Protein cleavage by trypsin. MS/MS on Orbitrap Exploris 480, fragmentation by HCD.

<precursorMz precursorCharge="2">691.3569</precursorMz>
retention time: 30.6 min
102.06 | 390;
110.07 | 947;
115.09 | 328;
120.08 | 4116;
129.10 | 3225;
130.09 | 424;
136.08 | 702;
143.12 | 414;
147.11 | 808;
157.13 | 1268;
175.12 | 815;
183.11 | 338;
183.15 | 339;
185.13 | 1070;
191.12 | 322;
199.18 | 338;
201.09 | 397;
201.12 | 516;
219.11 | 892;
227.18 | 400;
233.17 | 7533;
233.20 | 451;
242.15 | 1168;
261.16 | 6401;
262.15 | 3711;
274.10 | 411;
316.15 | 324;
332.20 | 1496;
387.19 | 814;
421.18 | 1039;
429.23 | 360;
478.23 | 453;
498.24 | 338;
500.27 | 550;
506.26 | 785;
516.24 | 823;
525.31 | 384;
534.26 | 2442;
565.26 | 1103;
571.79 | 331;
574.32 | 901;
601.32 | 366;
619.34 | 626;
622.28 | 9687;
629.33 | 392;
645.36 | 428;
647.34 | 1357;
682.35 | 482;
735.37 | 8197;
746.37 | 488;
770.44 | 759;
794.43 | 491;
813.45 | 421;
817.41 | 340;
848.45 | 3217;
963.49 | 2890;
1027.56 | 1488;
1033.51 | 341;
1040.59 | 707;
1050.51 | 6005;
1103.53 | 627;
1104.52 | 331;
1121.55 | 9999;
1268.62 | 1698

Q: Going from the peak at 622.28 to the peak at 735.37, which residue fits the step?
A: The spacing comes out at 113.09. That corresponds to leucine or isoleucine (L/I), residue mass 113.08.

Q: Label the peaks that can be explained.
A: 175.12 [y1], 262.15 [y2], 478.23 [y4], 565.26 [y5], 622.28 [y6], 735.37 [y7], 848.45 [y8], 963.49 [y9], 1050.51 [y10], 1121.55 [y11], 1268.62 [y12], 261.16 [b2], 332.20 [b3], 534.26 [b5], 647.34 [b6], 1103.53 [y11-H2O], 1104.52 [y11-NH3], 516.24 [b5-H2O], 629.33 [b6-H2O], 233.17 [a2], 682.35 [parent-H2O^2], 191.12 [FA-CO internal], 199.18 [IL-CO internal], 219.11 [FA internal], 227.18 [IL internal], 274.10 [ASD internal], 316.15 [SDI internal], 387.19 [ASDI internal], 421.18 [FASD internal], 120.08 [immonium F]

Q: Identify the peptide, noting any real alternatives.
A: IFASDILGSTDSR
Estimated probability: 99%
Could also be: none close

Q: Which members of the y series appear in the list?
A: y1, y2, y4, y5, y6, y7, y8, y9, y10, y11 and y12.

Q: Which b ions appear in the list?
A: b2, b3, b5 and b6.

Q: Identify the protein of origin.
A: PBS lyase (C3Y92_05185, A0A4P6HI03, Solidesulfovibrio carbinolicus), residues 112 to 124.